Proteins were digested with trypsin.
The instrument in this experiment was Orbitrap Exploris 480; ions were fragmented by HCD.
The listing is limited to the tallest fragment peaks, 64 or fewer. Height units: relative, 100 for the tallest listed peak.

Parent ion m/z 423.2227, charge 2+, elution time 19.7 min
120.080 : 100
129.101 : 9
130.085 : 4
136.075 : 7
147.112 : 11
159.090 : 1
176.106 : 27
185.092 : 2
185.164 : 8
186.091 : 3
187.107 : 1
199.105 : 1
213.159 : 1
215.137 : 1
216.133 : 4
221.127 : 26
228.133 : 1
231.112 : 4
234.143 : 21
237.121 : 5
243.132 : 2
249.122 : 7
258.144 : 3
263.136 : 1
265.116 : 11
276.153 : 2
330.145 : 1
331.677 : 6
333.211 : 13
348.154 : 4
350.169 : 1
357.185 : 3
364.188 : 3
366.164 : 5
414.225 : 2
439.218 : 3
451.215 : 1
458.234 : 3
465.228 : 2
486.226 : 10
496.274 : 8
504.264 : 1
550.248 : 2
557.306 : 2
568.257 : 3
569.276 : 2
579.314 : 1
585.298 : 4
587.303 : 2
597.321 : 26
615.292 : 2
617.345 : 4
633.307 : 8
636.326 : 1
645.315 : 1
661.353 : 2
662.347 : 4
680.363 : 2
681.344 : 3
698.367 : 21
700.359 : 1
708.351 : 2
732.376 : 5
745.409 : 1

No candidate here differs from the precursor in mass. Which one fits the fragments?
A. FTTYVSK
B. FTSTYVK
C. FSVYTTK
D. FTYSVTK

Candidate A. Matched b and y ion counts: 8 for A, 4 for B, 2 for C and 4 for D.

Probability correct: 99%
Peak labels: imm F (120.080) | y1-H2O (129.101) | y1-NH3 (130.085) | imm Y (136.075) | y1 (147.112) | VS internal (187.107) | y2-H2O (216.133) | a2 (221.127) | b2-H2O (231.112) | y2 (234.143) | TY-CO internal (237.121) | b2 (249.122) | YV internal (263.136) | TY internal (265.116) | y3 (333.211) | TTY-H2O internal (348.154) | b3 (350.169) | TTY internal (366.164) | TYVS internal (451.215) | TTYV internal (465.228) | y4 (496.274) | y5-H2O (579.314) | y5 (597.321) | y6-H2O (680.363) | y6-NH3 (681.344) | y6 (698.367)